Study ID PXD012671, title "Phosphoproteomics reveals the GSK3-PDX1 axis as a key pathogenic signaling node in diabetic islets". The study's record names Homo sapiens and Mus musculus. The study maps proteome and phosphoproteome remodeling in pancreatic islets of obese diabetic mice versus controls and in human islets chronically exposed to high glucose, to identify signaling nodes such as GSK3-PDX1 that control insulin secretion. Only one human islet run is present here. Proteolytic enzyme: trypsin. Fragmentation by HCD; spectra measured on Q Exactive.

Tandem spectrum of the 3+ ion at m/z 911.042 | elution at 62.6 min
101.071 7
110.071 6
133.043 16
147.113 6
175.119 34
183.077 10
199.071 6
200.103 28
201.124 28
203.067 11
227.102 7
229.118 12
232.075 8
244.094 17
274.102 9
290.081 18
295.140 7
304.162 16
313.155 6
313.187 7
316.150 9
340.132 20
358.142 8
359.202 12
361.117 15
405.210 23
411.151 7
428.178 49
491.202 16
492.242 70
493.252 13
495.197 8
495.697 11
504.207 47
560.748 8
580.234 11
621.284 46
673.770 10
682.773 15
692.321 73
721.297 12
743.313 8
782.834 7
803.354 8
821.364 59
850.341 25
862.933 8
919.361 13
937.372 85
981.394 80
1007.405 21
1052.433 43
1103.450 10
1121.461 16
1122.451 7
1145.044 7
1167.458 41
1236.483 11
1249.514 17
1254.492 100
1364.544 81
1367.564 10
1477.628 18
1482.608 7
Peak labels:
175.119 → y1 +R
304.162 → y2 +E
405.210 → y3 +T
492.242 → y4 +S
621.284 → y5 +E
692.321 → y6 +A
821.364 → y7 +E
981.394 → y8 +C(cam)
491.202 → y8^2+
1052.433 → y9 +A
1167.458 → y10 +D
1254.492 → y11 +S
1367.564 → y12 +I
1482.608 → y13 +D
358.142 → b3 +C(pyrocam)TL
721.297 → b6 +PEH
850.341 → b7 +E
937.372 → b8 +S
1121.461 → b10 +PS
1249.514 → b11 +Q
1364.544 → b12 +D
682.773 → b12^2+
1477.628 → b13 +I
782.834 → b14^2+ +S
803.354 → y7-18
1236.483 → y11-18
340.132 → b3-18
919.361 → b8-18
1103.450 → b10-18
673.770 → b12-18^2+
201.124 → internal-IS
203.067 → internal-SD
227.102 → internal-PE
229.118 → internal-DI
232.075 → internal-AC(cam)
244.094 → internal-QD
274.102 → internal-SDA
290.081 → internal-C(cam)E
316.150 → internal-DIS
361.117 → internal-AC(cam)E
428.178 → internal-PSQD
580.234 → internal-PEHES
101.071 → immonium Q
110.071 → immonium H
133.043 → immonium C(cam)
Best match: C(pyrocam)TLPEHESPSQDISDAC(cam)EAESTER [70%]
Precursor neutral mass: 2730.104 Da